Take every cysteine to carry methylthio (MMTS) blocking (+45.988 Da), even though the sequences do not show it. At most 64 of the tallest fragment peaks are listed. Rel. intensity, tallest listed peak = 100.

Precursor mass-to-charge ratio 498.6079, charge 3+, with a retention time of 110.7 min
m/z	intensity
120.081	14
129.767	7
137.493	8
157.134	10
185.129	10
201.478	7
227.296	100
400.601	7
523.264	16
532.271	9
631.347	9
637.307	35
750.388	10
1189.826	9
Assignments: Imm-F 120.08; a2+ 157.13; b2+ 185.13; y4+ 523.26; y5+ 637.31; y6+ 750.39
Assignment: LAVIEFAINSFNR
Probability correct: 0.90
Close rivals: n/a
Mods: none
Chemical formula: C69H108N18O19
Calculated monoisotopic mass: 1492.8038 Da
Precursor neutral mass: 1492.802 Da
Order not shown by the fragments: L1-A2, V3-A7, S10-R13

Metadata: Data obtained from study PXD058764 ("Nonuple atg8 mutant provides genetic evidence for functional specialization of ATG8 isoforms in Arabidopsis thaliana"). Sample: Arabidopsis thaliana. Sample conditions: strain: Col-0; material: seedlings, 7-day-old; extract: streptavidin pull-down of biotinylated proteins, on-bead trypsin digest. Digested with trypsin. Measured on Orbitrap Exploris 480 (HCD).